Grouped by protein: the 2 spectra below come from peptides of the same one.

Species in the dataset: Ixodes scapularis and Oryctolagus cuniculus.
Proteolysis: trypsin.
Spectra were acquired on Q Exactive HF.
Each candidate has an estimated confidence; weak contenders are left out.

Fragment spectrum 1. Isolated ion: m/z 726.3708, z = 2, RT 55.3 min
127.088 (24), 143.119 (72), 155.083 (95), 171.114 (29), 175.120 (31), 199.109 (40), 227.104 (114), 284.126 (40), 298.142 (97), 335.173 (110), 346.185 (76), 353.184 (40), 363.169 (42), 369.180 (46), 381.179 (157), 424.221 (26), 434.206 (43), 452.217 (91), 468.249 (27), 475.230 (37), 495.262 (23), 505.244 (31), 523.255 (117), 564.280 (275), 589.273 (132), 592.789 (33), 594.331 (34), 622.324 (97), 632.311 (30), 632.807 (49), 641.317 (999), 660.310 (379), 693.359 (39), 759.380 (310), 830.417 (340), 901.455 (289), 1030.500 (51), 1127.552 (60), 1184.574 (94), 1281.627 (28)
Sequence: AVPGPEAAVANEGNR
ID confidence: high, 99%
Close rivals: none
Annotation:
127.088 24 int PG-CO
143.119 72 a2
155.083 95 int PG
171.114 29 b2
175.120 31 y1
199.109 40 int PE-CO
227.104 114 int PE
284.126 40 int GPE
298.142 97 int PEA
335.173 110 n/a
346.185 76 y3
353.184 40 n/a
363.169 42 n/a
369.180 46 int PEAA
381.179 157 int PGPE
424.221 26 n/a
434.206 43 n/a
452.217 91 int PGPEA
468.249 27 int PEAAV
475.230 37 y4
495.262 23 n/a
505.244 31 n/a
523.255 117 int PGPEAA
564.280 275 y11++
589.273 132 y5
592.789 33 y12++
594.331 34 a7
622.324 97 b7
632.311 30 y13-H2O++
632.807 49 y13-NH3++
641.317 999 y13++
660.310 379 y6
693.359 39 b8
759.380 310 y7
830.417 340 y8
901.455 289 y9
1030.500 51 y10
1127.552 60 y11
1184.574 94 y12
1281.627 28 y13

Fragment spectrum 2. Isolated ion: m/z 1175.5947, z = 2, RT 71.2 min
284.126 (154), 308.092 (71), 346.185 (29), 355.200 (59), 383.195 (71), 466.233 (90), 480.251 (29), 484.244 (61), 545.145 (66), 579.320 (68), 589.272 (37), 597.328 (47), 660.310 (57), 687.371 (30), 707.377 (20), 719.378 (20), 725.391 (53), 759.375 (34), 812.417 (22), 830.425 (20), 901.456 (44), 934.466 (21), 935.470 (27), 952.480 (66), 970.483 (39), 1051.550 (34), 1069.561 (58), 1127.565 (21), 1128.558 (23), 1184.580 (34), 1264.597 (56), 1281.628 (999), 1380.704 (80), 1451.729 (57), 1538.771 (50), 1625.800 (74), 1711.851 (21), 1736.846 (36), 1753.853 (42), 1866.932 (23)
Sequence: PADVTIQSSAVPGPEAAVANEGNR
ID confidence: high, 99%
Close rivals: none
Annotation:
284.126 154 b3
308.092 71 n/a
346.185 29 y3
355.200 59 a4
383.195 71 b4
466.233 90 b5-H2O
480.251 29 n/a
484.244 61 b5
545.145 66 n/a
579.320 68 b6-H2O
589.272 37 y5
597.328 47 b6
660.310 57 y6
687.371 30 n/a
707.377 20 b7-H2O
719.378 20 n/a
725.391 53 b7
759.375 34 y7
812.417 22 b8
830.425 20 y8
901.456 44 y9
934.466 21 n/a
935.470 27 n/a
952.480 66 b10-H2O
970.483 39 b10
1051.550 34 b11-H2O
1069.561 58 b11
1127.565 21 y11
1128.558 23 n/a
1184.580 34 y12
1264.597 56 y13-NH3
1281.628 999 y13
1380.704 80 y14
1451.729 57 y15
1538.771 50 y16
1625.800 74 y17
1711.851 21 n/a
1736.846 36 y18-NH3
1753.853 42 y18
1866.932 23 y19

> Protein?
Cuticular protein, putative (8026846, B7PA48, Ixodes scapularis).

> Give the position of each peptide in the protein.
PADVTIQSSAVPGPEAAVANEGNR (98-121), AVPGPEAAVANEGNR (107-121).

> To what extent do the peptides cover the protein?
In residues: 24 of 123, or 20%.